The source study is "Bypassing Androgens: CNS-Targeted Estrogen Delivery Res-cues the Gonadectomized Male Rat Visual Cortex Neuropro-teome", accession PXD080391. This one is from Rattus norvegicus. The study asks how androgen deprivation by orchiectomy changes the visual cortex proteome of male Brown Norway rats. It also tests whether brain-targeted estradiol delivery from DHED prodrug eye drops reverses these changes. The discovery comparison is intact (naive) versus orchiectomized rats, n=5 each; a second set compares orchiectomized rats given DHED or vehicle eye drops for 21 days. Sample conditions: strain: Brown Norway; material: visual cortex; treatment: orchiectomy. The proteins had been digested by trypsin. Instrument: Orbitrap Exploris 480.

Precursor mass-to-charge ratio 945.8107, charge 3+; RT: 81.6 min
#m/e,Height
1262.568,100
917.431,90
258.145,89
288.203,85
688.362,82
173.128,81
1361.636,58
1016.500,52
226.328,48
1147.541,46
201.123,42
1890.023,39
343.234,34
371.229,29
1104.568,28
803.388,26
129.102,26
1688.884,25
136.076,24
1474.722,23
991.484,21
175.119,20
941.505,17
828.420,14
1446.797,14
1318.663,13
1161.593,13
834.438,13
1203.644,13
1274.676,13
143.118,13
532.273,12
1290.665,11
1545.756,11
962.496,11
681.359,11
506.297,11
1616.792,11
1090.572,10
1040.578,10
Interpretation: SLGLYGKDQKEAALVDMVNDGVEDLR (0.99)
Calculated monoisotopic mass: 2834.4120 Da | Error: -0.6 ppm | Bond coverage: 18 of 25 | Order not fixed by the main ion series: S1-L2, Y5-D8, K10-E11, G21-V22, E23-D24
Fragment annotation:
136.08,Y immonium
173.13,a2
175.12,y1
201.12,b2
258.15,b3
288.20,y2
343.23,a4
371.23,b4
532.27,y4
681.36,b13++
688.36,y6
803.39,y7
834.44,b8
917.43,y8
962.50,b9
1016.50,y9
1147.54,y10
1262.57,y11
1290.67,b12
1361.64,y12
1474.72,y13
1545.76,y14
1616.79,y15
1688.88,b16